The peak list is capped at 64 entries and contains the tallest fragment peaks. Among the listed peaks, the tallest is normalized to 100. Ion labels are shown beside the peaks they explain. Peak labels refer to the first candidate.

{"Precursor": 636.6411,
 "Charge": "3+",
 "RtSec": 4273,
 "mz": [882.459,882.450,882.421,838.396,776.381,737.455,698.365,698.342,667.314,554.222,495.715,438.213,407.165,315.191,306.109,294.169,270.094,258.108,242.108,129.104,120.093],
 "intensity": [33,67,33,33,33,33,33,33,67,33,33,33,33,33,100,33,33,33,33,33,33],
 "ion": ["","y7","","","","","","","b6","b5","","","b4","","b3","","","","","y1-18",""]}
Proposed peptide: M(+15.99)SATFIGNSTAIQEM(+15.99)FK (high)
PTMs: oxidation on M1 and oxidation on M15; Elemental formula: C82H130N20O28S2; Mass error: +11.0 ppm; Explained intensity: 40%; Backbone bonds with an ion: 5 of 16; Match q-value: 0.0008; From protein: Tubulin beta-1/beta-2 chain (TUBB1, P04690); Measured neutral mass: 1906.901 Da

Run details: The sample was sourced from Chlamydomonas reinhardtii. Proteins were subjected to digestion with trypsin. Acquisition instrument: TripleTOF 5600.